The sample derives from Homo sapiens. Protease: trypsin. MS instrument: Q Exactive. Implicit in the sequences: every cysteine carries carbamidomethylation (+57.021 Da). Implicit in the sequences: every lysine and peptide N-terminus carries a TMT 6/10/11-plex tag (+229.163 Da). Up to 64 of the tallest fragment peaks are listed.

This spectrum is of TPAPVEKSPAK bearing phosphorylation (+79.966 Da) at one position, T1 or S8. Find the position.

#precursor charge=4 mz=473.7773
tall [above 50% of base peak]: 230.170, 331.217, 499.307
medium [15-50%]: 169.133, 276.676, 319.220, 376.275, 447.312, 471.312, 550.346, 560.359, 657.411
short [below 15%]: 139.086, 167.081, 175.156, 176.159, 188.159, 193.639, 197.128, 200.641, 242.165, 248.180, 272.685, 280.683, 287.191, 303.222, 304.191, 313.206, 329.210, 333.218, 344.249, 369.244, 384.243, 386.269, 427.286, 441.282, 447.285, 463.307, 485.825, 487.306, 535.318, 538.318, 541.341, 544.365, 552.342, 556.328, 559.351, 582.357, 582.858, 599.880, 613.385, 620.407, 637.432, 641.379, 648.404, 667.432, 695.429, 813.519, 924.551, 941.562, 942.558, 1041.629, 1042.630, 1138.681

The observation of b1+ at 331.217, b3+ at 499.307 and b5+ at 695.429 is consistent with S8 and inconsistent with T1. The site is S8, that is, TPAPVEKS[+79.9663]PAK.

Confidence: secure
Assignments: 499.307 (b3+), 230.170 (intact tag), 331.217 (b1+), 376.275 (y1+), 471.312 (a3+), 550.346 (y6-H3PO4++), 447.312 (y2+), 169.133 (int(PV-CO)), 485.825 (y5-H3PO4++), 648.404 (y8-H3PO4++), 303.222 (a1+), 487.306 (int(EK)), 599.880 (y7-H3PO4++), 544.365 (y3+), 613.385 (y4-H3PO4+), 582.858 (b7-NH3++), 197.128 (int(PV)), 695.429 (b5+), 582.357 (b7-H2O++), 667.432 (a5+), 272.685 (y3++)